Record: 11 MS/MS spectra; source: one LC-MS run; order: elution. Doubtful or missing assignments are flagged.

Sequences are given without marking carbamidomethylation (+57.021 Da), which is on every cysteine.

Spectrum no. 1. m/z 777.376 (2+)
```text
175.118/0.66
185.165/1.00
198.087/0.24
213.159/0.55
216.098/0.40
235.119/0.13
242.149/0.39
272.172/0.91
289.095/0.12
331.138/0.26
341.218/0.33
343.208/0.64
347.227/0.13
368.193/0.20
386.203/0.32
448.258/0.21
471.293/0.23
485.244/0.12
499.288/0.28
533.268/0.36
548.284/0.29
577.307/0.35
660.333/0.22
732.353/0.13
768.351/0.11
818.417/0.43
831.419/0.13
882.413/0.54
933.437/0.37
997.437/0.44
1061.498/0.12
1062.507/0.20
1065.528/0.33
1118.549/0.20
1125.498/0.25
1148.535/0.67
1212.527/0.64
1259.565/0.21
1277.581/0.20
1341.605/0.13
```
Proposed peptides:
1. VLQSQDGTM[Oxidation]SFAPR selected as M+1: high
Labelled peaks: y1 175.118 | a2 185.165 | internal QS-H2O 198.087 | b2 213.159 | internal QS 216.098 | internal LQ 242.149 | y2 272.172 | b3 341.218 | y3 343.208 | y5 577.307 | y8-CH4SO 818.417 | y8 882.413 | y9-CH4SO 933.437 | y9 997.437 | y10-CH4SO 1061.498 | y10-CH4SO isotope 1062.507 | y10 1125.498 | y11-CH4SO 1148.535 | y11 1212.527

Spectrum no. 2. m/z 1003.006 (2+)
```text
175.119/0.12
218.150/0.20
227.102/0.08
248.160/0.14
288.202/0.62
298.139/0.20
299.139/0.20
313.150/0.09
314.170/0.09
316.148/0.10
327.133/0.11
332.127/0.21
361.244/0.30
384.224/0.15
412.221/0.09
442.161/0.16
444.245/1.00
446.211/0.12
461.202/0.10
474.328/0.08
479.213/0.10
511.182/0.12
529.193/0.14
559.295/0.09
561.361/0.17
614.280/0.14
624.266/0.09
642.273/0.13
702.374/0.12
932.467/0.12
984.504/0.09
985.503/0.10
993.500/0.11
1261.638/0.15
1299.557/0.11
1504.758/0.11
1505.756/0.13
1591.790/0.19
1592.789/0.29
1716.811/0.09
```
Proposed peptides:
1. GPTGVSGSVSNKTEGLEDLR selected as M+2: fairly high
Labelled peaks: y1 175.119 | y2 288.202 | b4 313.150 | a5 384.224 | b5 412.221 | y6 702.374 | y8 932.467 | precursor-NH3++ 993.500 | y11 1261.638 | y14 1504.758 | y14 isotope 1505.756 | y15 1591.790 | y15 isotope 1592.789

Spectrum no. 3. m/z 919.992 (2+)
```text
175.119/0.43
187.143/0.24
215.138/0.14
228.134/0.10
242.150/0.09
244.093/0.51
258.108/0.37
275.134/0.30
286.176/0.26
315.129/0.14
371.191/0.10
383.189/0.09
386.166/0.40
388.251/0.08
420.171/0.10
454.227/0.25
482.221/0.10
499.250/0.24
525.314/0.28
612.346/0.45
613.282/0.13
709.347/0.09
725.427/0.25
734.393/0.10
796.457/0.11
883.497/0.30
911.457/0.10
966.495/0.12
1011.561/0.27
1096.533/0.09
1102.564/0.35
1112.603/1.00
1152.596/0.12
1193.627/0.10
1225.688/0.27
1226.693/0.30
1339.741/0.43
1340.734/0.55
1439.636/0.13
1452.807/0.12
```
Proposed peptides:
1. AADQLNITQSALSHQIK selected as M+1: high
Labelled peaks: internal IT-CO 187.143 | internal IT 215.138 | internal LN 228.134 | internal QL 242.150 | internal DQ 244.093 | b3 258.108 | internal ADQ 315.129 | b4 386.166 | y3 388.251 | b5-NH3 482.221 | b5 499.250 | y4 525.314 | y5 612.346 | b7-NH3 709.347 | y6 725.427 | y7 796.457 | y8 883.497 | y9 1011.561 | b11-NH3 1096.533 | y10 1112.603 | y11 1225.688 | y11 isotope 1226.693 | y12 1339.741 | y12 isotope 1340.734 | y13 1452.807

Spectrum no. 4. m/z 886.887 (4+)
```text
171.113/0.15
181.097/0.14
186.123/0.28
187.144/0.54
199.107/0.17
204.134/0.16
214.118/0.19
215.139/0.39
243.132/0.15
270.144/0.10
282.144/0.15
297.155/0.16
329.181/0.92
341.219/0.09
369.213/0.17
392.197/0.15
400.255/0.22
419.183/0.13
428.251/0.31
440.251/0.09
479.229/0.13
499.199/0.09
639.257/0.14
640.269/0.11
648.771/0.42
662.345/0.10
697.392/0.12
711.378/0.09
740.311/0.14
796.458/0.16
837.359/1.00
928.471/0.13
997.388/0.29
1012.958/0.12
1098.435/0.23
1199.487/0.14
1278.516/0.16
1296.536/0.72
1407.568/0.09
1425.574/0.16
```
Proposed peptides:
1. TINVPTAVACSSCEGTGAEGGVEPTTCPTCSGMGK selected as M+1: fairly high
Labelled peaks: internal AV 171.113 | internal PT-H2O 181.097 | y2-H2O 186.123 | a2 187.144 | internal PT 199.107 | y2 204.134 | internal NV 214.118 | b2 215.139 | internal PTA 270.144 | b3 329.181 | internal VPTA 369.213 | y4 392.197 | a4 400.255 | y8++ 419.183 | b4 428.251 | internal PTAVA 440.251 | y5 479.229 | y9++ 499.199 | y6 639.257 | y12++ 648.771 | b7 697.392 | y7 740.311 | b8 796.458 | y8 837.359 | y9 997.388 | y10 1098.435 | y11 1199.487 | y12-H2O 1278.516 | y12 1296.536 | y13-H2O 1407.568 | y13 1425.574

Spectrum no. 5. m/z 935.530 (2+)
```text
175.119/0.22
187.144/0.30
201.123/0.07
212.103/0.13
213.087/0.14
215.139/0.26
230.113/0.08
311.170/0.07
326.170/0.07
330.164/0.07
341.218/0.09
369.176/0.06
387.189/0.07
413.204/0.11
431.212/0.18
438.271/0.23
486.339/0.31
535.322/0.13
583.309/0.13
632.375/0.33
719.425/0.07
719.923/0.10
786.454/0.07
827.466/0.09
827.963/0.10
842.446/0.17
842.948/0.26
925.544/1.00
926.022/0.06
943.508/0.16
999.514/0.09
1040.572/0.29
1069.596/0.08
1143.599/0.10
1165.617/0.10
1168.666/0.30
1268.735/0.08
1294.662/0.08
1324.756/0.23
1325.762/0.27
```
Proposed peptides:
1. TLTDLGVKDPNLDVLVR selected as M+2: high
Labelled peaks: y1 175.119 | a2 187.144 | internal PN 212.103 | internal DP 213.087 | b2 215.139 | internal LTD 330.164 | internal TDLG 387.189 | b4-H2O 413.204 | b4 431.212 | y4 486.339 | b6-H2O 583.309 | y13++ 719.425 | y13++ isotope 719.923 | y15++ 827.466 | y15++ isotope 827.963 | y8 925.544 | precursor-NH3++ 926.022 | b9 943.508 | y10 1168.666 | y12 1324.756 | y12 isotope 1325.762

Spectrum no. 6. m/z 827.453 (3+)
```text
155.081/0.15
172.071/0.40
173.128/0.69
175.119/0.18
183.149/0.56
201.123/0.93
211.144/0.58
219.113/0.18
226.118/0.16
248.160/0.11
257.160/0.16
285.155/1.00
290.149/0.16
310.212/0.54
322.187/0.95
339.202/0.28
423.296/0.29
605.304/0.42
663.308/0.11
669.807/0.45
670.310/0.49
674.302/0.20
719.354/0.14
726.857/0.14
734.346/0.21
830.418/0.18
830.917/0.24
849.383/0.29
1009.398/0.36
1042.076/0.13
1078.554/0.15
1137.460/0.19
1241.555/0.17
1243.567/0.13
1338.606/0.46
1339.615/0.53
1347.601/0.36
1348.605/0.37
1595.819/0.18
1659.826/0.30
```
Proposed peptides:
1. NGILPIVLPQEQVDILM[Oxidation]KDAEK selected as M+1: low
2. NGILPIVLPQEQVDLLM[Oxidation]KDAEK selected as M+1: very low
The I/L forms fit the peaks equally well.
Labelled peaks under the best match: b2 172.071 | a3 257.160 | b3 285.155 | y14++ 830.418 | y14++ isotope 830.917 | y9 1078.554 | y14-CH4SO 1595.819 | y14 1659.826

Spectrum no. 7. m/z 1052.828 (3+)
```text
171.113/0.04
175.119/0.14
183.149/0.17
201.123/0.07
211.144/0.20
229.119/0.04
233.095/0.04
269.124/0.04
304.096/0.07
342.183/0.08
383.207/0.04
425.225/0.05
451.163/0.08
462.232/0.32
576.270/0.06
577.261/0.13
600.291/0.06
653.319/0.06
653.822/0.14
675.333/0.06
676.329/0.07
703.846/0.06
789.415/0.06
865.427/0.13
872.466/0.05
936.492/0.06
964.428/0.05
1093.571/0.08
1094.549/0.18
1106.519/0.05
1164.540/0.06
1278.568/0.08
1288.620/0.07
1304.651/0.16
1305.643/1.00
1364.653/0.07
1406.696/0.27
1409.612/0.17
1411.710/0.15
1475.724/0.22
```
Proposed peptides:
1. DIKEQDVFMGDMPLMTPNGTFIVN[Deamidated]GTER: fairly high
Labelled peaks: y1 175.119 | internal PL-CO 183.149 | a2 201.123 | internal PL 211.144 | b2 229.119 | internal MT 233.095 | internal PNG 269.124 | internal MGD 304.096 | internal MPL 342.183 | internal FMGD 451.163 | y4 462.232 | y5 577.261 | y12++ 653.319 | y6 676.329 | y13++ 703.846 | y7 789.415 | y16-H2O++ 865.427 | y8 936.492 | y10 1094.549 | b9 1106.519 | b11 1278.568 | y12-NH3 1288.620 | y12 1305.643 | y13 1406.696 | b12 1409.612

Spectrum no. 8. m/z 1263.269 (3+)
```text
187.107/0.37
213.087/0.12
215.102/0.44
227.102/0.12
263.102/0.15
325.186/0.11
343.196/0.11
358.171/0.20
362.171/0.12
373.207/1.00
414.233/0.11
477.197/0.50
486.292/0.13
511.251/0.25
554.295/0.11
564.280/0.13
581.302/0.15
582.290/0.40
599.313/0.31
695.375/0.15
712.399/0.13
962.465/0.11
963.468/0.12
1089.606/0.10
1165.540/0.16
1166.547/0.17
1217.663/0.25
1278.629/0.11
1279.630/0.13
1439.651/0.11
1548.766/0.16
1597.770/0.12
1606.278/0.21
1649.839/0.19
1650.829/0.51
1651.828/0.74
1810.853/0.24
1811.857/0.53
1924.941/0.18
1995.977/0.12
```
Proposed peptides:
1. DVFDVPDLATTNDDIVNGTHVSEDGAGPLSLFTAQR selected as M+1: very low
2. DVFDVPDLATTNDDIVN[Deamidated]GTHVSEDGAGPLSLFTAQR: very low
A deamidated peptide is hard to tell from a heavier isotope of the unmodified one.
Labelled peaks under the best match: a2 187.107 | b2 215.102 | b3 362.171 | b4 477.197 | y19-NH3++ 963.468 | y10 1089.606 | y12 1217.663 | y15 1548.766 | y31-NH3++ 1597.770 | y31++ 1606.278 | y19-H2O 1924.941

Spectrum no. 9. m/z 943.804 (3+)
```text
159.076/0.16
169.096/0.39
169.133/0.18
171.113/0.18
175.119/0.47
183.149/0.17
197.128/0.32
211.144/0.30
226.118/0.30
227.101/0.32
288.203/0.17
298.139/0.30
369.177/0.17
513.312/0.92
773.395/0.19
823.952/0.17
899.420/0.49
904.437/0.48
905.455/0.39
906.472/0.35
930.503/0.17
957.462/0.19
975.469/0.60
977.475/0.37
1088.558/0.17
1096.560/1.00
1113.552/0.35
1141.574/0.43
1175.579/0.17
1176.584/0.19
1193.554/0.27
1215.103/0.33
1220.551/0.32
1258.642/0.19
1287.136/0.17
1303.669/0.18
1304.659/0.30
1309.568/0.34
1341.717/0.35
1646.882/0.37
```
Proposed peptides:
1. KGQEALSPIN[Deamidated]MGDALGASLAMMEPQLR: low
2. KGQ[Deamidated]EALSPINMGDALGASLAMMEPQLR: very low
3. KGQEALSPINMGDALGASLAMMEPQLR selected as M+1: very low
A deamidated peptide is hard to tell from a heavier isotope of the unmodified one.
Labelled peaks under the best match: b2-NH3 169.096 | y1 175.119 | y2 288.203 | y4 513.312 | y6 773.395 | y7 904.437 | y8-H2O 957.462 | y8 975.469 | y9 1088.558 | y10 1175.579 | y10 isotope 1176.584

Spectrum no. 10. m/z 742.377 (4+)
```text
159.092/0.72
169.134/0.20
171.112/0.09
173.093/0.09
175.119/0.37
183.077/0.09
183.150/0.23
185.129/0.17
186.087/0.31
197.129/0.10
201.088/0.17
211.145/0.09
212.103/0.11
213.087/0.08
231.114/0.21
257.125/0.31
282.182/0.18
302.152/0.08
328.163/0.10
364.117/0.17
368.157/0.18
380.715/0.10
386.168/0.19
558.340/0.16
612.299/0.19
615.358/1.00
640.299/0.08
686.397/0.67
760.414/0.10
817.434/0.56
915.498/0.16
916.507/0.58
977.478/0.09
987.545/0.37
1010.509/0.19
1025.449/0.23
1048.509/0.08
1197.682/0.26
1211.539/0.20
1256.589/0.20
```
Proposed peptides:
1. EAGQPVEAENWMVAAANPLAVMAGGNVLR selected as M+1: fairly high
Labelled peaks: immonium W 159.092 | internal PV-CO 169.134 | internal VA 171.112 | a2 173.093 | y1 175.119 | b2-H2O 183.077 | internal PL-CO 183.150 | internal LA 185.129 | internal GQ 186.087 | internal PV 197.129 | b2 201.088 | internal PL 211.145 | internal NP 212.103 | internal AGQ 257.125 | internal PLA 282.182 | internal MVA 302.152 | internal AAAN 328.163 | b4-H2O 368.157 | b4 386.168 | y5 558.340 | y6 615.358 | internal PVEAEN 640.299 | y7 686.397 | y8 817.434 | y9 916.507 | y10 987.545 | b10 1025.449 | y12 1197.682 | b11 1211.539

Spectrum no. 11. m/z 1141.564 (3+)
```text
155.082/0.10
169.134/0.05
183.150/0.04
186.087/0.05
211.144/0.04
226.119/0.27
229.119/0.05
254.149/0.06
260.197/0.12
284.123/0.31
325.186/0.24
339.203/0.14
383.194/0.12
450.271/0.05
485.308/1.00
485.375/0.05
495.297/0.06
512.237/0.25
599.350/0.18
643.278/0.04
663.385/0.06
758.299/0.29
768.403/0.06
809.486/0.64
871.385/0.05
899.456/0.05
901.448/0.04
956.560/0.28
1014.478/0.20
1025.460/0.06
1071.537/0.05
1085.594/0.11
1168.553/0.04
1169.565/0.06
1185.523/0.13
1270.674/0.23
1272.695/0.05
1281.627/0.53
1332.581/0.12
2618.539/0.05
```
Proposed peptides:
1. GPVQLCLMDPGLPGEVEMDLGQEFPLNPQIK selected as M+1: high
Labelled peaks: b2 155.082 | internal LP-CO 183.150 | internal GQ 186.087 | internal LP 211.144 | internal PQ 226.119 | internal EV 229.119 | b3 254.149 | y2 260.197 | internal PGE 284.123 | internal PVQ 325.186 | internal PQI 339.203 | internal DPGL 383.194 | y4 485.308 | b5 495.297 | internal PGEVE 512.237 | y5 599.350 | internal PGEVEM 643.278 | internal PLNPQI 663.385 | b7 768.403 | y7 809.486 | b8 899.456 | y8 956.560 | b9 1014.478 | y9 1085.594 | b11 1168.553 | b11 isotope 1169.565 | y11 1270.674 | b12 1281.627

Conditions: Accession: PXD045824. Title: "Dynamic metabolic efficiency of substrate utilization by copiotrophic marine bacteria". Species in the dataset: Alteromonas macleodii and Ruegeria pomeroyi DSS-3. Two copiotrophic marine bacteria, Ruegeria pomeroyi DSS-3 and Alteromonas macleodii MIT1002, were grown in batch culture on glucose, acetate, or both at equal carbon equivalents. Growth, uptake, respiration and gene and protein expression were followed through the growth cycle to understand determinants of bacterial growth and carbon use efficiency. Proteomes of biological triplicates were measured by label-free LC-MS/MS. Sample details: strain: DSS-3; material: cells; medium: acetate. Enzymatic digestion was performed using trypsin. The instrument in this experiment was Orbitrap Fusion.